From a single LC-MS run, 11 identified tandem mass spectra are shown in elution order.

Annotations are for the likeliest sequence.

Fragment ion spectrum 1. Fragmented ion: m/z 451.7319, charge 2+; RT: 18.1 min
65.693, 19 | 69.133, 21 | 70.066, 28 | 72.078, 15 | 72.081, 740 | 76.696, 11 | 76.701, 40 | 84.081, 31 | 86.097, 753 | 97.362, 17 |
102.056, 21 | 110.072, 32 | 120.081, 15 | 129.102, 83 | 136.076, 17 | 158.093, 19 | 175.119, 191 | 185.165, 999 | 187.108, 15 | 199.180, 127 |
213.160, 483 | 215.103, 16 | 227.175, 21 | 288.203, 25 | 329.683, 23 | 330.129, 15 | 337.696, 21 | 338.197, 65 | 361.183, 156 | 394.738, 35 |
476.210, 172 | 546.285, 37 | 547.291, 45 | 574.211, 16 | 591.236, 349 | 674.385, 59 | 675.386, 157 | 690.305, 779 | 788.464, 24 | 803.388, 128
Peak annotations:
  175.12 y1+
  361.18 y3+
  476.21 y4+
  591.24 y5+
  690.31 y6+
  803.39 y7+
  213.16 b2+
  158.09 y1-NH3+
  574.21 y5-NH3+
  185.17 a2+
  187.11 int(VD-CO)
  215.10 int(VD)
  330.13 int(VDD)
  72.08 Imm-V
  86.10 Imm-L/I
Suggested sequence: VLVDDADR
Match confidence: almost certain, 99%
Could also be: none
Backbone bonds with an ion: 6 of 7
Residues whose order the peaks leave open: A6-D7

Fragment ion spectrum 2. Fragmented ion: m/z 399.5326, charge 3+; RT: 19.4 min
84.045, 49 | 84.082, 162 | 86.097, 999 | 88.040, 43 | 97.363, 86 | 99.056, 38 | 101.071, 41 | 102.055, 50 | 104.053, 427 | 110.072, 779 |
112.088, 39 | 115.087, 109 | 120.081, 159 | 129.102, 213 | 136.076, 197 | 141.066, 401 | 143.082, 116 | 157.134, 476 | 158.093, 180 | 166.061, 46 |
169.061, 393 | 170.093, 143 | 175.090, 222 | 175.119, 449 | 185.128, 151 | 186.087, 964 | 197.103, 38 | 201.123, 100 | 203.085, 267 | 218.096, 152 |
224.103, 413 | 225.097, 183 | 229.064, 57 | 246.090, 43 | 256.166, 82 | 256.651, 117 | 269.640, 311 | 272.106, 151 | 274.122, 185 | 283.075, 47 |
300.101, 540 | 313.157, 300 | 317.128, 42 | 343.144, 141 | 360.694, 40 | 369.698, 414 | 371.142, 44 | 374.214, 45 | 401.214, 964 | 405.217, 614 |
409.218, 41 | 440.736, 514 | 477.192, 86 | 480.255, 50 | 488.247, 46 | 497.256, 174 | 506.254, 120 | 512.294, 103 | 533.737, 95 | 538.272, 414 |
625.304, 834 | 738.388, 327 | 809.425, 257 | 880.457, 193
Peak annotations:
  175.12 y1+
  401.21 y3+
  538.27 y4+
  269.64 y4++
  625.30 y5+
  313.16 y5++
  738.39 y6+
  369.70 y6++
  809.43 y7+
  405.22 y7++
  880.46 y8+
  440.74 y8++
  506.25 y9++
  186.09 b2+
  317.13 b3+
  360.69 y6-H2O++
  169.06 b2-NH3+
  300.10 b3-NH3+
  371.14 b4-NH3+
  158.09 a2+
  115.09 int(AA-CO)
  143.08 int(AA)
  157.13 int(AL-CO)
  175.09 int(MA-CO)
  185.13 int(AL)
  197.10 int(SH-CO)
  201.12 int(LS)
  203.09 int(MA)
  218.10 int(NM-CO)
  225.10 int(SH)
  246.09 int(NM)
  256.17 int(AAL)
  274.12 int(MAA)
  409.22 int(ALSH)
  84.05 Imm-E-H2O
  86.10 Imm-L/I
  102.06 Imm-E
  104.05 Imm-M
  110.07 Imm-H
  112.09 Imm-R-NH3
Suggested sequence: ANMAALSHPER
Match confidence: almost certain, 99%
Could also be: none
Backbone bonds with an ion: 8 of 10
Residues whose order the peaks leave open: A1-N2, P9-E10

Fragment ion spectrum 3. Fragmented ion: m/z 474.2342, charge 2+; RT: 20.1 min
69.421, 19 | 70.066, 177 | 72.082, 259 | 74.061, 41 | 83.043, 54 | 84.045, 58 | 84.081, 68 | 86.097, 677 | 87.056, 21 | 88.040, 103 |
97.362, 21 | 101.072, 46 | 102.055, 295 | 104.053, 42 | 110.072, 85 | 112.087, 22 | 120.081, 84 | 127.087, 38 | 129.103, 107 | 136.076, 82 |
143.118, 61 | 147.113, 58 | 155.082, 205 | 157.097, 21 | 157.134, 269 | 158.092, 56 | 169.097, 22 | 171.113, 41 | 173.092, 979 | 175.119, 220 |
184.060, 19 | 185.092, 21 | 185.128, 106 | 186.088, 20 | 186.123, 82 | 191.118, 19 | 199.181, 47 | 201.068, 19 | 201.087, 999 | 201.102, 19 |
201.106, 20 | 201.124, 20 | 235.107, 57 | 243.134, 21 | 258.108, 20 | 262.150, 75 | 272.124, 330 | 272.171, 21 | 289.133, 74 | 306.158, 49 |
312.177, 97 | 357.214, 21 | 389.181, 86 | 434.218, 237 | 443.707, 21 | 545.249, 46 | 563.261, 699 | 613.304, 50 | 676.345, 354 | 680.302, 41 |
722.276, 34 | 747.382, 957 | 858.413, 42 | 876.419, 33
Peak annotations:
  175.12 y1+
  306.16 y2+
  434.22 y3+
  563.26 y4+
  676.35 y5+
  747.38 y6+
  876.42 y7+
  201.09 b2+
  272.12 b3+
  158.09 y1-NH3+
  289.13 y2-NH3+
  545.25 y4-H2O+
  858.41 y7-H2O+
  173.09 a2+
  157.13 int(AI-CO)
  185.13 int(AI)
  243.13 int(IE)
  258.11 int(EQ)
  84.05 Imm-E-H2O
  86.10 Imm-L/I
  101.07 Imm-Q
  102.06 Imm-E
  104.05 Imm-M
  112.09 Imm-R-NH3
Suggested sequence: AEAIEQMR
Match confidence: almost certain, 99%
Could also be: none
Backbone bonds with an ion: 7 of 7
Residues whose order the peaks leave open: none

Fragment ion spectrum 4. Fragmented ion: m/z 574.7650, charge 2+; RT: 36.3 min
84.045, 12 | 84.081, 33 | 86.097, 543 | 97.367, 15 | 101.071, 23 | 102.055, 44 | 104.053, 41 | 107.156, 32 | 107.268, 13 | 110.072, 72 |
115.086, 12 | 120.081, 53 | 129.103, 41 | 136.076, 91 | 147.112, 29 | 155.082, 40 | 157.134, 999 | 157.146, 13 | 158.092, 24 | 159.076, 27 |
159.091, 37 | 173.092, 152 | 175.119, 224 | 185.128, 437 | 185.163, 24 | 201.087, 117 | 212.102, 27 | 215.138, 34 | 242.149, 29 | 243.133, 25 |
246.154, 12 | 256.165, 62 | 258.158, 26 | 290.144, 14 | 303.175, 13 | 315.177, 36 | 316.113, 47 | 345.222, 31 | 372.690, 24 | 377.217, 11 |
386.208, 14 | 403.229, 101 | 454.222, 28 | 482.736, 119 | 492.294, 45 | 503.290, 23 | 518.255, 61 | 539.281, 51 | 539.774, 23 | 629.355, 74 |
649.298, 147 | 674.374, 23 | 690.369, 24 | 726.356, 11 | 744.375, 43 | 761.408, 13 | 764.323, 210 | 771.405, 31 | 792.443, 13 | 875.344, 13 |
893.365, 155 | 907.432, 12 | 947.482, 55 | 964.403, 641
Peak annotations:
  175.12 y1+
  290.14 y2+
  403.23 y3+
  518.26 y4+
  649.30 y5+
  764.32 y6+
  893.37 y7+
  964.40 y8+
  185.13 b2+
  256.17 b3+
  158.09 y1-NH3+
  157.13 a2+
  173.09 int(AE-CO)
  201.09 int(AE)
  316.11 int(AED)
  84.05 Imm-E-H2O
  86.10 Imm-L/I
  102.06 Imm-E
  104.05 Imm-M
Suggested sequence: AIAEDMDLDR
Match confidence: almost certain, 99%
Could also be: none
Backbone bonds with an ion: 8 of 9
Residues whose order the peaks leave open: A1-I2

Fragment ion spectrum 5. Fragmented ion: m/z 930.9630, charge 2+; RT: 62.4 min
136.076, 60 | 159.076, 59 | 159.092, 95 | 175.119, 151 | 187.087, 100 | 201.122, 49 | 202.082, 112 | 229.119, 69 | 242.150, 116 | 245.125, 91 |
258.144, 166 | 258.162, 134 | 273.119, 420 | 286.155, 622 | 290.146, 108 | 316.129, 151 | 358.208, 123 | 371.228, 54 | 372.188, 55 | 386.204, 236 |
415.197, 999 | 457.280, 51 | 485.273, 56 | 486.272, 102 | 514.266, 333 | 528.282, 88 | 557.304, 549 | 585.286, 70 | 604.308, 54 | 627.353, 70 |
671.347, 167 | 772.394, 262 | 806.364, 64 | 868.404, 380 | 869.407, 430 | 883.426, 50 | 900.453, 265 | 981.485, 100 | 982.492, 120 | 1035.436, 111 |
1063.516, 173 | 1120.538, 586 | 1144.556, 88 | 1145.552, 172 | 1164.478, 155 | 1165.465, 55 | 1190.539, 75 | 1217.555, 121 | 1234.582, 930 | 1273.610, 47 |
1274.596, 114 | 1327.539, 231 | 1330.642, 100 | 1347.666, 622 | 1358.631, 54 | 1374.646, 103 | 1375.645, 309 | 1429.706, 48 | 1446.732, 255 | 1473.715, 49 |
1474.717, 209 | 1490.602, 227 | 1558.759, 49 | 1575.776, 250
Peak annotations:
  175.12 y1+
  290.15 y2+
  557.30 y5+
  671.35 y6+
  772.39 y7+
  900.45 y8+
  1063.52 y9+
  1120.54 y10+
  1234.58 y11+
  1347.67 y12+
  1446.73 y13+
  1575.78 y14+
  286.16 b2+
  415.20 b3+
  514.27 b4+
  627.35 b5+
  273.12 y2-NH3+
  386.20 y3-NH3+
  883.43 y8-NH3+
  1217.56 y11-NH3+
  1330.64 y12-NH3+
  1429.71 y13-NH3+
  1558.76 y14-NH3+
  258.16 a2+
  486.27 a4+
  201.12 int(EV-CO)
  229.12 int(EV)
  316.13 int(WE)
  528.28 int(WEVI)
  136.08 Imm-Y
  159.09 Imm-W
Suggested sequence: VWEVINGYQTNPGIDR
Match confidence: almost certain, 99%
Could also be: none
Backbone bonds with an ion: 12 of 15
Residues whose order the peaks leave open: V1-W2, P12-I14
Likely also present: TGVIYYENDSDVNESR (2+, m/z 930.91): b2+ 159.08, b3+ 258.14, b4+ 371.23, y5+ 604.31, y7+ 806.36, y9+ 1035.44, y10+ 1164.48, y11+ 1327.54, y12+ 1490.60

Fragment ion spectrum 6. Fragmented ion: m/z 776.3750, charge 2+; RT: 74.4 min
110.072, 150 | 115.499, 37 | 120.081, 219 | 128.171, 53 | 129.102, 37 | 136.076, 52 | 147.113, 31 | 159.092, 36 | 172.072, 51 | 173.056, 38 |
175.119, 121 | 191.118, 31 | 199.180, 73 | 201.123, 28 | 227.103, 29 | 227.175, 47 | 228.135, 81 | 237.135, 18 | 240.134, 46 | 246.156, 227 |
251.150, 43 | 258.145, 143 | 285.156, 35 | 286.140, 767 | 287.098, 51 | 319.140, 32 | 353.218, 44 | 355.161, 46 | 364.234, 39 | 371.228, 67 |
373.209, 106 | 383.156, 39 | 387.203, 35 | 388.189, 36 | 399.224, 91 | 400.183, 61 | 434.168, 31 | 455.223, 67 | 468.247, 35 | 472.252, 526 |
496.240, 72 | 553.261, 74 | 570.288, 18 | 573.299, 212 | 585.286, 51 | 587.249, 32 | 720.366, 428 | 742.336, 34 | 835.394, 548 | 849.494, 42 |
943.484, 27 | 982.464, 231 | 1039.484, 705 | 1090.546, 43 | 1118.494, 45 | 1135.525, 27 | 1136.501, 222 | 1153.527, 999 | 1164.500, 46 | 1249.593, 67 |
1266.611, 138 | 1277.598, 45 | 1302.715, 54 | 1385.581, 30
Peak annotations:
  175.12 y1+
  246.16 y2+
  472.25 y4+
  573.30 y5+
  720.37 y6+
  835.39 y7+
  982.46 y8+
  1039.48 y9+
  1153.53 y10+
  1266.61 y11+
  173.06 b2+
  286.14 b3+
  399.22 b4+
  570.29 b6+
  455.22 y4-NH3+
  1135.53 y10-H2O+
  1136.50 y10-NH3+
  1249.59 y11-NH3+
  496.24 b5-NH3+
  553.26 b6-NH3+
  258.15 a3+
  371.23 a4+
  172.07 int(NG)
  199.18 int(II-CO)
  227.10 int(PE)
  227.18 int(II)
  228.14 int(IN)
  285.16 int(ING)
  319.14 int(NGF)
  434.17 int(NGFD)
  120.08 Imm-F
Suggested sequence: GDIINGFDFTPEAR
Match confidence: almost certain, 99%
Could also be: none
Backbone bonds with an ion: 11 of 13
Residues whose order the peaks leave open: G1-D2, P11-E12

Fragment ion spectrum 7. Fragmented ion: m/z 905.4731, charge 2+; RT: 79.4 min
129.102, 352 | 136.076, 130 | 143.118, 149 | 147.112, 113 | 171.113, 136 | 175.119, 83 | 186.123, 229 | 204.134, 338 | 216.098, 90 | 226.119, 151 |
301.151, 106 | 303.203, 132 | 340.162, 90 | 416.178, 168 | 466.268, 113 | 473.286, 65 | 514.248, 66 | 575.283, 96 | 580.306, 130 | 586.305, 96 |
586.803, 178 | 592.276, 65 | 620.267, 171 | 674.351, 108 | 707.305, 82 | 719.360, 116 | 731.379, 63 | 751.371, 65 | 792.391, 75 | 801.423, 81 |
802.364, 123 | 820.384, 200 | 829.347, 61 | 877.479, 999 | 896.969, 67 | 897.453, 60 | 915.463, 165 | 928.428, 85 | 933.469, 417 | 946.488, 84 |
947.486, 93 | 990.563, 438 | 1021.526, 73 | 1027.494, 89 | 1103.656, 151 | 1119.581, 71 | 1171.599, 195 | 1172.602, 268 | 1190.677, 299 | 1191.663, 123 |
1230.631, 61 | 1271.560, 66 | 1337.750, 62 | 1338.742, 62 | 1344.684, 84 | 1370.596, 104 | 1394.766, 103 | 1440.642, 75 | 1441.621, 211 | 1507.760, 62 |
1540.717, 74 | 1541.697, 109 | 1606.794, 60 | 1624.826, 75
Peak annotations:
  147.11 y1+
  204.13 y2+
  303.20 y3+
  466.27 y4+
  580.31 y5+
  877.48 y8+
  990.56 y9+
  1103.66 y10+
  1190.68 y11+
  1337.75 y12+
  1394.77 y13+
  1624.83 y15+
  186.12 b2+
  301.15 b3+
  416.18 b4+
  620.27 b6+
  707.31 b7+
  820.38 b8+
  933.47 b9+
  1230.63 b12+
  1344.68 b13+
  1507.76 b14+
  1606.79 b15+
  129.10 y1-H2O+
  802.36 b8-H2O+
  915.46 b9-H2O+
  592.28 a6+
  792.39 a8+
  896.97 precursor-NH3++
  575.28 int(PSLNY)
  674.35 int(PSLNYV)
  136.08 Imm-Y
Suggested sequence: GKDDGFSILPSLNYVGK
Match confidence: almost certain, 99%
Could also be: none
Backbone bonds with an ion: 13 of 16
Residues whose order the peaks leave open: G1-K2, P10-L12

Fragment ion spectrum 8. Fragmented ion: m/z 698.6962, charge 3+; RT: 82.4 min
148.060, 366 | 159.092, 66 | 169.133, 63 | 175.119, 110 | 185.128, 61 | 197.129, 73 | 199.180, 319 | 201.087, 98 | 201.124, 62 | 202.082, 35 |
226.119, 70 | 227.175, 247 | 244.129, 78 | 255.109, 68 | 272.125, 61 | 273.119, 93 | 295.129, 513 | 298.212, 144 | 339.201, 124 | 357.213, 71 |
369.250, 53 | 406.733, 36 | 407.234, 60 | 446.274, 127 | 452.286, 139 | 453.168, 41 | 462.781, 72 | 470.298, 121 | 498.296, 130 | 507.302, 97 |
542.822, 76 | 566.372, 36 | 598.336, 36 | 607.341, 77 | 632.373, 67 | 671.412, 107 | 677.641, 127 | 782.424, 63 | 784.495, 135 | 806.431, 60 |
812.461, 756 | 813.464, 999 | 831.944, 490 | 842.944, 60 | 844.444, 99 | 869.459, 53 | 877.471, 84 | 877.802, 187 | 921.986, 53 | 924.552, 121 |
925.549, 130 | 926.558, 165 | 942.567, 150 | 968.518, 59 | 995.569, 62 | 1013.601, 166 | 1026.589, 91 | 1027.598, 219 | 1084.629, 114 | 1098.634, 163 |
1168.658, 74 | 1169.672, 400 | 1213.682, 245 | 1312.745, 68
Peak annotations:
  148.06 y1+
  295.13 y2+
  671.41 b6+
  784.50 b7+
  942.57 b9+
  1013.60 b10+
  507.30 b10++
  1084.63 b11+
  542.82 b11++
  1213.68 b12+
  607.34 b12++
  1312.75 b13+
  924.55 b9-H2O+
  925.55 b9-NH3+
  462.78 b9-H2O++
  498.30 b10-H2O++
  598.34 b12-H2O++
  226.12 int(TAA-H2O)
  244.13 int(TAA)
  255.11 int(SAN-H2O)
  272.13 int(AAE)
  273.12 int(SAN)
Suggested sequence: KTLQSILGTAAEVGSANSAFE
Match confidence: highly likely, 90%
Could also be: none
Backbone bonds with an ion: 9 of 20
Residues whose order the peaks leave open: K1-I6, G8-T9, G14-A19

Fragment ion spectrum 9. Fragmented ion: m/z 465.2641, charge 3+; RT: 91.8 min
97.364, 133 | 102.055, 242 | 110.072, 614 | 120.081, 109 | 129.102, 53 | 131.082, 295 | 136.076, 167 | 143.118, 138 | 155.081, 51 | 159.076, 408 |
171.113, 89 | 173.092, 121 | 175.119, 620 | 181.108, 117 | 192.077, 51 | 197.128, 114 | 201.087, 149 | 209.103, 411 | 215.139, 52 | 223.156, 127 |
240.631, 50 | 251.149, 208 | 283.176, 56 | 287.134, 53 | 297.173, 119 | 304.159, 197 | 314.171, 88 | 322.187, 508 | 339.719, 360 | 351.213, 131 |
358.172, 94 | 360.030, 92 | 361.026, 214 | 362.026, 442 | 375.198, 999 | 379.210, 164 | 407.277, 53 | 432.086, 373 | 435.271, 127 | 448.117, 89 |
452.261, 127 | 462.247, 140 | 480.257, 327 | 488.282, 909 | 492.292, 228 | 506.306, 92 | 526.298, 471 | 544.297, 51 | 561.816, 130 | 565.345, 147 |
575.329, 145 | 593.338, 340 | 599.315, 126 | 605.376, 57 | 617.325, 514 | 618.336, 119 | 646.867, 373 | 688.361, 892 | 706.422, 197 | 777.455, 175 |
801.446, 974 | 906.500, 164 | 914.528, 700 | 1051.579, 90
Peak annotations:
  175.12 y1+
  304.16 y2+
  375.20 y3+
  488.28 y4+
  617.33 y5+
  688.36 y6+
  801.45 y7+
  914.53 y8+
  1051.58 y9+
  526.30 y9++
  561.82 y10++
  646.87 y12++
  159.08 b2+
  480.26 b5+
  240.63 b5++
  593.34 b6+
  297.17 b6++
  706.42 b7+
  777.46 b8+
  906.50 b9+
  287.13 y2-NH3+
  358.17 y3-NH3+
  599.32 y5-H2O+
  462.25 b5-H2O+
  575.33 b6-H2O+
  131.08 a2+
  452.26 a5+
  565.35 a6+
  143.12 int(GI-CO)
  171.11 int(GI)
  173.09 int(AE-CO)
  181.11 int(AH-CO)
  201.09 int(AE)
  209.10 int(AH)
  223.16 int(HL-CO)
  251.15 int(HL)
  314.17 int(LAE)
  322.19 int(IAH)
  379.21 int(GIAH)
  435.27 int(IAHL)
  102.06 Imm-E
  110.07 Imm-H
Suggested sequence: TGIAHLLAELAER
Match confidence: almost certain, 99%
Could also be: none
Backbone bonds with an ion: 12 of 12
Residues whose order the peaks leave open: none

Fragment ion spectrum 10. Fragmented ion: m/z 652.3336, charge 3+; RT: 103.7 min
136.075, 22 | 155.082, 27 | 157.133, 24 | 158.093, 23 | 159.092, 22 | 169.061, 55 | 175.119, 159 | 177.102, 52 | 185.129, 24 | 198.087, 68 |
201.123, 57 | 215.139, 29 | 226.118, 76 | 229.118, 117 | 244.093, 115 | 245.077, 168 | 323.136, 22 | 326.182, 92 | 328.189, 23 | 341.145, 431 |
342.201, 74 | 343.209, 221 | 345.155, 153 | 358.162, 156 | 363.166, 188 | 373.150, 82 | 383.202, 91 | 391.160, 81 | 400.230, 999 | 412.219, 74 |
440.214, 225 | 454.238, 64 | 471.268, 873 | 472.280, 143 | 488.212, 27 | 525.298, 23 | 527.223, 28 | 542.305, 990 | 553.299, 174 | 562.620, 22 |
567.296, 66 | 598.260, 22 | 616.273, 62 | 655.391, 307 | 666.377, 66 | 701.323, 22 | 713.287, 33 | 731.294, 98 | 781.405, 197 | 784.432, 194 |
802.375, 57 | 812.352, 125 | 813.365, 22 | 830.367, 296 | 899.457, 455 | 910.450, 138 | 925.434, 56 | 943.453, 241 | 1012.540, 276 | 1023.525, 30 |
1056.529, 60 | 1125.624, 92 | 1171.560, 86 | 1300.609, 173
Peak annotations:
  175.12 y1+
  343.21 y3+
  400.23 y4+
  471.27 y5+
  542.31 y6+
  655.39 y7+
  784.43 y8+
  899.46 y9+
  1012.54 y10+
  1125.62 y11+
  244.09 b3+
  391.16 b4+
  488.21 b5+
  616.27 b7+
  731.29 b8+
  830.37 b9+
  943.45 b10+
  1056.53 b11+
  1171.56 b12+
  1300.61 b13+
  158.09 y1-NH3+
  326.18 y3-NH3+
  383.20 y4-NH3+
  454.24 y5-NH3+
  169.06 b2-H2O+
  373.15 b4-H2O+
  527.22 b6-H2O+
  598.26 b7-H2O+
  713.29 b8-H2O+
  812.35 b9-H2O+
  925.43 b10-H2O+
  363.17 a4+
  802.38 a9+
  155.08 int(PG)
  157.13 int(LA-CO)
  185.13 int(LA)
  201.12 int(LD-CO)
  226.12 int(PGA)
  229.12 int(LD)
  245.08 int(DE)
  328.19 int(DVI)
  341.15 int(PGAD)
  342.20 int(ILD)
  358.16 int(LDE)
  440.21 int(PGADV)
  553.30 int(PGADVI)
Suggested sequence: EGGFPGADVILDELAAGPAR
Match confidence: almost certain, 99%
Could also be: none
Backbone bonds with an ion: 15 of 19
Residues whose order the peaks leave open: E1-G3, G6-A7, P18-A19

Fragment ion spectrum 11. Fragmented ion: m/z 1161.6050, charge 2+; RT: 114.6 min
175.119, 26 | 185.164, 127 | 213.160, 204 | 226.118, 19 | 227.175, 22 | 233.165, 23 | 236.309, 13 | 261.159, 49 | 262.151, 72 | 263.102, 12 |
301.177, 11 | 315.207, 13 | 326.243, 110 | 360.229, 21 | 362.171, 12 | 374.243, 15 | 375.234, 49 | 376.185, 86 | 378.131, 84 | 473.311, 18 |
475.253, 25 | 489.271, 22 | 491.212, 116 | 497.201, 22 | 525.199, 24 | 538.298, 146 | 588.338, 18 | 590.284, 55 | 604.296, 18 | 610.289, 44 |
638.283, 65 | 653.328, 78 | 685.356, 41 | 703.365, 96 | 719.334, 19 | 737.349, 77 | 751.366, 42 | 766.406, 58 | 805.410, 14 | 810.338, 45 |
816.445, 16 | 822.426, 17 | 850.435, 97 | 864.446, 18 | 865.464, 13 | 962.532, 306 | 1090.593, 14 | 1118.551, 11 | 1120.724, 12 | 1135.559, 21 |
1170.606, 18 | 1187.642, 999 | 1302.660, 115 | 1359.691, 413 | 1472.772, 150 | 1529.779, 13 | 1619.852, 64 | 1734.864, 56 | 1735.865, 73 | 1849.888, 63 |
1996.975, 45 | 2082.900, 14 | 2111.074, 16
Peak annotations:
  175.12 y1+
  262.15 y2+
  375.23 y3+
  538.30 y4+
  653.33 y5+
  766.41 y6+
  865.46 y7+
  962.53 y8+
  1090.59 y9+
  1187.64 y10+
  1302.66 y11+
  1359.69 y12+
  1472.77 y13+
  1619.85 y14+
  1734.86 y15+
  1849.89 y16+
  1996.98 y17+
  213.16 b2+
  326.24 b3+
  473.31 b4+
  588.34 b5+
  703.37 b6+
  850.44 b7+
  1135.56 b10+
  1170.61 y10-NH3+
  685.36 b6-H2O+
  185.16 a2+
  226.12 int(PQ)
  227.18 int(IL)
  233.17 int(LF-CO)
  261.16 int(LF)
  263.10 int(FD)
  374.24 int(ILF)
  376.19 int(LFD)
  378.13 int(FDD)
  489.27 int(ILFD)
  491.21 int(LFDD)
  525.20 int(FDDF)
  1735.87 y15+ isotope
Suggested sequence: VILFDDFLGDPQPVLDYLSR
Match confidence: almost certain, 99%
Could also be: none
Backbone bonds with an ion: 18 of 19
Residues whose order the peaks leave open: V1-I2

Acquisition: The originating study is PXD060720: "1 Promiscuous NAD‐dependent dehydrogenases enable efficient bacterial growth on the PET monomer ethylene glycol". Sample: Paracoccus denitrificans SD1. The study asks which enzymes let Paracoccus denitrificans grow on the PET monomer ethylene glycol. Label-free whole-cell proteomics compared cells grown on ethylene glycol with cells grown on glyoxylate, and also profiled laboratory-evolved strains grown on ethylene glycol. Sample details: material: cells. Digest: trypsin. MS2 spectra: HCD, acquired on Orbitrap Exploris 480.